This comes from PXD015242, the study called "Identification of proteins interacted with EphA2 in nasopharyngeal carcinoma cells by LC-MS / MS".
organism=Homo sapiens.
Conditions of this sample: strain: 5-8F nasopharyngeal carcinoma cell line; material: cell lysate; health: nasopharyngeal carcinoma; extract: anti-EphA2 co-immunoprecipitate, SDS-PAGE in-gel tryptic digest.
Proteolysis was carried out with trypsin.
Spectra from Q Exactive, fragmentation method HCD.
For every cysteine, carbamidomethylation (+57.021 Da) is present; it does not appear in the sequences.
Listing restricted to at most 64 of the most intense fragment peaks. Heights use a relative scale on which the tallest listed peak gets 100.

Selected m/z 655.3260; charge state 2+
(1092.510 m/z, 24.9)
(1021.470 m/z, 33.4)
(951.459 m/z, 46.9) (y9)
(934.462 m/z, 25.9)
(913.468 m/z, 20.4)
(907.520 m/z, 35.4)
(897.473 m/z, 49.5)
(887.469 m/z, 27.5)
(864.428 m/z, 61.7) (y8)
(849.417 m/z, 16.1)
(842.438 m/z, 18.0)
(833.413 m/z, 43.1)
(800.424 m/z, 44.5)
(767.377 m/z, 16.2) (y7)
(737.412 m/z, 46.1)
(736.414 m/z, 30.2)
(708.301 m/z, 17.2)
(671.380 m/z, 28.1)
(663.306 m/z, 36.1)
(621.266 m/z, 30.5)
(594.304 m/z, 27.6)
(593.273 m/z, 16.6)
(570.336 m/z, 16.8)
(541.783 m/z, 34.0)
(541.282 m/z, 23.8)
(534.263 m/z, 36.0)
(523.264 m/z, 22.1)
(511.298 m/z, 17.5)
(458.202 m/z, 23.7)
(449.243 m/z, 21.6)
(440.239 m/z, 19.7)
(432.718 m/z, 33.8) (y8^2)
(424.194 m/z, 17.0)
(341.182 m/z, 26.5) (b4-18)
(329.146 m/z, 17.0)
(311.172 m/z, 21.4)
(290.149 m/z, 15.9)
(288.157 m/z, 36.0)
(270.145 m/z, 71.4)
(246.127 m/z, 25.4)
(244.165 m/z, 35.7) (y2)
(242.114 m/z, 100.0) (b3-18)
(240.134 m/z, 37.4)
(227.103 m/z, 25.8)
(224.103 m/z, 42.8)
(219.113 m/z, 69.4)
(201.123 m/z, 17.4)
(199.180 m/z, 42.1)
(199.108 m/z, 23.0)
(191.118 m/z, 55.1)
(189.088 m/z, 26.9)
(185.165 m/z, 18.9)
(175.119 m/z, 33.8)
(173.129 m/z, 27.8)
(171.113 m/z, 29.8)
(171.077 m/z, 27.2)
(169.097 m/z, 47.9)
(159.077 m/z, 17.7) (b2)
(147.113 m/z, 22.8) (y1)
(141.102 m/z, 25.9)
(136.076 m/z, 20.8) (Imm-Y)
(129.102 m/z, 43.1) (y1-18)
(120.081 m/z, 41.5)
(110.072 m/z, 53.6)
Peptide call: ASTVSPGGYM(+15.99)VPK
How sure: very high
Monoisotopic mass: 1308.6384 Da
Precursor error: -0.7 ppm
Matched intensity: 21%
Bond coverage: 6 of 12
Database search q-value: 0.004
Source protein: Transcription factor Gibbin (AHDC1, Q5TGY3)
Protein positions: 1060-1072
Species: Homo sapiens
Observed mass: 1308.637 Da
Apparently also in the isolation window: AFASTGLESGASGR, charge 2, m/z 655.82; its peaks: 175.119 [y1] | 219.113 [b2] | 290.149 [b3] | 534.263 [y6] | 663.306 [y7] | 833.413 [y9] | 934.462 [y10]